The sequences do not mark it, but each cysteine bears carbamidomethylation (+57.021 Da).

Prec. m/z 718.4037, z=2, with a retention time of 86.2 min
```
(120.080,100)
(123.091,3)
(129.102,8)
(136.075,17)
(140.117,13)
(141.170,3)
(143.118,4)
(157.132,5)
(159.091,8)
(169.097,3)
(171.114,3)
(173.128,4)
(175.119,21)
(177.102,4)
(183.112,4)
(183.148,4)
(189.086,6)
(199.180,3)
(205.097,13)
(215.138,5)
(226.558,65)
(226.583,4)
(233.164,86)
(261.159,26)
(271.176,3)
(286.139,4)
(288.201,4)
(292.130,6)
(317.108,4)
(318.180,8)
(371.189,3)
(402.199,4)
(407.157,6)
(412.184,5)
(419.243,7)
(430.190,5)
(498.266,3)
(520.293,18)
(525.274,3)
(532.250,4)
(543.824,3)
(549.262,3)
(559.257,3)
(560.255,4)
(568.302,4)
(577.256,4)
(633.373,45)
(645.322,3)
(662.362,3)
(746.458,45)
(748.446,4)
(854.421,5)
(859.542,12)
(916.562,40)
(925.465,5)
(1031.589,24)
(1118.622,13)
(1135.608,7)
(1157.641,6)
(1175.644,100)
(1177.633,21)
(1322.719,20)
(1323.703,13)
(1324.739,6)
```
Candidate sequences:
  IFGSDGLIITMLR (prob. 99%)
Modified residues: none | Calculated monoisotopic mass: 1434.7905 Da | Share of listed intensity explained: 71% | Cleavages seen: 12 of 12 | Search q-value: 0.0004 | Order taken from the database: none
Ion assignments:
mz,ion
120.080,imm. F
143.118,int(GL-CO)
171.114,int(GL)
175.119,y1
177.102,int(FG-CO)
205.097,int(FG)
215.138,int(IT)
233.164,a2
261.159,b2
271.176,y2-NH3
286.139,int(DGL)
288.201,y2
292.130,int(FGS)
317.108,int(GSDG)
318.180,b3
407.157,int(FGSD)
419.243,y3
520.293,y4
549.262,a6
577.256,b6
633.373,y5
746.458,y6
859.542,y7
916.562,y8
1031.589,y9
1118.622,y10
1157.641,y11-H2O
1175.644,y11
1322.719,y12

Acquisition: The sample comes from Arabidopsis thaliana. The digestion used trypsin. These are HCD spectra acquired on Orbitrap Exploris 480.